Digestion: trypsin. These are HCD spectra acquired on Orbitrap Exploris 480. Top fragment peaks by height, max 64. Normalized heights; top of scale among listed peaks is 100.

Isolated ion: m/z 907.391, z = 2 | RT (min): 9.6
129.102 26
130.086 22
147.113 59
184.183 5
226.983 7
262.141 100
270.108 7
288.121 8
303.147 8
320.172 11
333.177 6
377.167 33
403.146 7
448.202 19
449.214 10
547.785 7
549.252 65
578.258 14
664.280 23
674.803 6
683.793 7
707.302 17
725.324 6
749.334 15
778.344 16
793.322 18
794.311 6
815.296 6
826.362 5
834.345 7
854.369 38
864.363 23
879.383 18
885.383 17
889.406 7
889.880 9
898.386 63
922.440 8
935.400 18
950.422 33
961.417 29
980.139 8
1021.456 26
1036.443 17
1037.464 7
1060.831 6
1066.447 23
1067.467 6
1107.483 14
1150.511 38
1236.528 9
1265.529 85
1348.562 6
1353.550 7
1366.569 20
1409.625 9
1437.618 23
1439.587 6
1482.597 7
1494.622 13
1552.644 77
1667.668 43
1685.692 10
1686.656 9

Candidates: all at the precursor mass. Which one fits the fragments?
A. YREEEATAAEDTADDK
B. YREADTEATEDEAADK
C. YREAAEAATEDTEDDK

Answer: A
How many b and y ions does each candidate match? 29 for A, 10 for B and 10 for C.

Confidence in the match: confident, 99%
Fragment annotation: {"y1-H2O": 129.10, "y1-NH3": 130.09, "y1": 147.11, "y2": 262.14, "int. DTA-H2O": 270.11, "int. DTA": 288.12, "b2-NH3": 303.15, "b2": 320.17, "y3": 377.17, "int. DTAD": 403.15, "y4": 448.20, "b3": 449.21, "y5": 549.25, "b4": 578.26, "y6": 664.28, "b12++": 683.79, "b5": 707.30, "b6": 778.34, "y7": 793.32, "b15++": 834.35, "y8": 864.36, "b7": 879.38, "p-H2O++": 898.39, "y9": 935.40, "b8": 950.42, "b9": 1021.46, "y10": 1036.44, "y11": 1107.48, "b10": 1150.51, "y12": 1236.53, "b11": 1265.53, "b12-H2O": 1348.56, "b12": 1366.57, "a13": 1409.63, "b13": 1437.62, "y14": 1494.62, "b14": 1552.64, "b15": 1667.67}